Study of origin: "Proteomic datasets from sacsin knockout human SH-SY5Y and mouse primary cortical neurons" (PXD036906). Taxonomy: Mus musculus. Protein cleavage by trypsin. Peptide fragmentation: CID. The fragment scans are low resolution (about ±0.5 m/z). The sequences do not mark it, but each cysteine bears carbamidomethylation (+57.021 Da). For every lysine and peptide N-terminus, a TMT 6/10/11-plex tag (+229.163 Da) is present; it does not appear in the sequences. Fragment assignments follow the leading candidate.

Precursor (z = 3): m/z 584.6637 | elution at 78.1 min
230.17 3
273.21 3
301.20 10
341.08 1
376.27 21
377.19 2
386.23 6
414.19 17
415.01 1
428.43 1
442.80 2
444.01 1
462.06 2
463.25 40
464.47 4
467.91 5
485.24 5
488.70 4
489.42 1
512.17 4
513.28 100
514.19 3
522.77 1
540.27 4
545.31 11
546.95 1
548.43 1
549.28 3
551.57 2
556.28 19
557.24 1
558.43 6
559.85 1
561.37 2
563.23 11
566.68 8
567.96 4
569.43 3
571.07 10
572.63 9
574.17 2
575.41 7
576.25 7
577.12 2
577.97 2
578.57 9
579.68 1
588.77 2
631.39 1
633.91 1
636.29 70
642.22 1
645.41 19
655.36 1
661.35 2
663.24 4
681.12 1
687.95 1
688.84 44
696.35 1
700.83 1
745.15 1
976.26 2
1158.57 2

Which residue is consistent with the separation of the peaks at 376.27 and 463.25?
Gap: 86.98 | Match: serine (S) | Residue mass: 87.03

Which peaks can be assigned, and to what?
636.29 b9-H2O++, 688.84 b10++, 463.25 y2, 376.27 y1, 645.41 b9++ or y4-H2O, 545.31 b2 or b7++, 578.57 p-H2O+++, 558.43 y3-H2O, 488.70 b6++, 663.24 y4, 976.26 b6, 588.77 b8++, 377.19 y1 M+1

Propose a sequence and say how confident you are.
1. WETVCALSISK | 99%

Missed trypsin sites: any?
No missed sites.

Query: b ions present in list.
b6, b8 and b10.

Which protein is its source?
Dystonin (Dst, Q91ZU6), residues 6725 to 6735.